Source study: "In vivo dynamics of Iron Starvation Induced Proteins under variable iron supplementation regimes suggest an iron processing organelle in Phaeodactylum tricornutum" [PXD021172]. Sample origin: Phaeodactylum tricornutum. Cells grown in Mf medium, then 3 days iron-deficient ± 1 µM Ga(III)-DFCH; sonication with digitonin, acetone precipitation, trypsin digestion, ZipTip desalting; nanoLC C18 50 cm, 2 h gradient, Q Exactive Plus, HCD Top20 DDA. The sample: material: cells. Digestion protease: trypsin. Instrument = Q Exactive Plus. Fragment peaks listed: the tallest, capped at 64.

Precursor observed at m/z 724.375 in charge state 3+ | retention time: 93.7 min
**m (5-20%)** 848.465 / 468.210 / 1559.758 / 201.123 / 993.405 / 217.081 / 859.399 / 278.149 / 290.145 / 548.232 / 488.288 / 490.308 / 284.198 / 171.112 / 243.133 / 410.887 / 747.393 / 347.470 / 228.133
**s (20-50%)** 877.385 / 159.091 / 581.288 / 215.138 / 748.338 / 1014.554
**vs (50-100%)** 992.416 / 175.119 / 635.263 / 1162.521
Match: ELQDIIAILGIDELSEEDR (prob. 0.99)
Modifications: none
Elemental formula: C93H155N23O36
Monoisotopic mass: 2170.1005 Da
Bonds covered: 9 of 18
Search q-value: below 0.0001
Order taken from the database: E1-L2, Q3-L9, G10-I11
Fragment annotation: y1 at 175.119, y2 at 290.145, y4 at 548.232, y5 at 635.263, y6 at 748.338, y7 at 877.385, y8 at 992.416, y10 at 1162.521, b2 at 243.133, b4-H2O at 468.210, b5-H2O at 581.288, a2 at 215.138, int LG at 171.112, int LS at 201.123, int SE at 217.081, int ILG at 284.198